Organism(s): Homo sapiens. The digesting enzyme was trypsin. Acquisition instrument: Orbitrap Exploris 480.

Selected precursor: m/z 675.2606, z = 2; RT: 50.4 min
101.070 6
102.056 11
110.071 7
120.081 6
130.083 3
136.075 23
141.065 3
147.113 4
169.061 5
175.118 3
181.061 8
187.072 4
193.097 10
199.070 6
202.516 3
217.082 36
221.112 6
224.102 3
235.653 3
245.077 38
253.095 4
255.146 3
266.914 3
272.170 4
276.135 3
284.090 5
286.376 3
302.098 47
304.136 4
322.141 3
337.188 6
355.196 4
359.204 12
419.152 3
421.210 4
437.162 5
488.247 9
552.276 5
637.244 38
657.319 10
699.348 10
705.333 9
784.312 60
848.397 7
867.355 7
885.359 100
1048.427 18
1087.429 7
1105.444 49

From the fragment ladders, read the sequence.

The precursor has m/z 675.2606 and charge 2+, which gives a neutral mass of 1348.507 Da.

Stepping through the y ions from the C-terminus, beginning from water plus a proton (19.018):
y1 175.118: +156.100 = R
y2 272.170: +97.052 = P
y3 359.204: +87.034 = S
y4 488.247: +129.043 = E
y5 637.244: +148.997 = C(+45.99)
y6 784.312: +147.068 = F
y7 885.359: +101.047 = T
y8 1048.427: +163.068 = Y
y9 1105.444: +57.017 = G
Delta mass, final y ion to intact peptide (MH+): 244.07 = possibly D + E, or M(+15.99) + P

In the b series, reading runs from the N-terminus and begins at a proton (1.007):
b2 245.077: +244.070 = possibly D + E, or M(+15.99) + P
b3 302.098: +57.021 = G

So far the sequence reads <244.070>GYTFC[+45.9877]ESPR, with masses in place of the unread parts.

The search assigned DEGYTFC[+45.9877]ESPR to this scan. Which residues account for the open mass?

DE weighs 244.070, for the gap of 244.070.
The whole peptide comes to 1348.506 Da, against 1348.507 measured.

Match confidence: 0.99
Interpreted peaks: imm E at 102.056, imm F at 120.081, imm Y at 136.075, int(EG-18) at 169.061, y1 at 175.118, int(EG) at 187.072, a2 at 217.082, b2 at 245.077, y2-17 at 255.146, y2 at 272.170, b3-18 at 284.090, b3 at 302.098, int(GYT) at 322.141, y3 at 359.204, y4 at 488.247, y5 at 637.244, y6 at 784.312, y7-18 at 867.355, y7 at 885.359, y8 at 1048.427, y9-18 at 1087.429, y9 at 1105.444